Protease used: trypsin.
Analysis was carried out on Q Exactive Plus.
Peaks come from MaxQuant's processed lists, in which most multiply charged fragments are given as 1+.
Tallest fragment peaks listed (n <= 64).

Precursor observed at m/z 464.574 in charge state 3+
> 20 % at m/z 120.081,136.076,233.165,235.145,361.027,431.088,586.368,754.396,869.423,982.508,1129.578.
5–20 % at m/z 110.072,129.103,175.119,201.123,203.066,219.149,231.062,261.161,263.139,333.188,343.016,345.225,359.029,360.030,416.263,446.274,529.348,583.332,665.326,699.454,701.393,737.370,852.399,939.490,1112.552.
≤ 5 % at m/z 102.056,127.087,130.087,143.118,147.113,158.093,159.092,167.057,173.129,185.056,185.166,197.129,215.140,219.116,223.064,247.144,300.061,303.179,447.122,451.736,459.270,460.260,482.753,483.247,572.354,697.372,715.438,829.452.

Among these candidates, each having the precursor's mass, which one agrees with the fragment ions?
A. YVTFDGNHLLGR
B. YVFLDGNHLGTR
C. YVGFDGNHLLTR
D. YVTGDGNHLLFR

B = YVFLDGNHLGTR.

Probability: 0.99
Fragment assignments: 110.07 [immonium H] | 120.08 [immonium F] | 136.08 [immonium Y] | 158.09 [y1-NH3] | 175.12 [y1] | 219.15 [int(VF-CO)] | 233.17 [int(FL-CO)] | 235.15 [a2] | 247.14 [int(VF)] | 261.16 [int(FL)] | 263.14 [b2] | 333.19 [y3] | 446.27 [y4] | 482.75 [y9-H2O++] | 483.25 [y9-NH3++] | 583.33 [y5] | 697.37 [y6] | 737.37 [y7-NH3] | 754.40 [y7] | 852.40 [y8-NH3] | 869.42 [y8] | 982.51 [y9] | 1112.55 [y10-NH3] | 1129.58 [y10]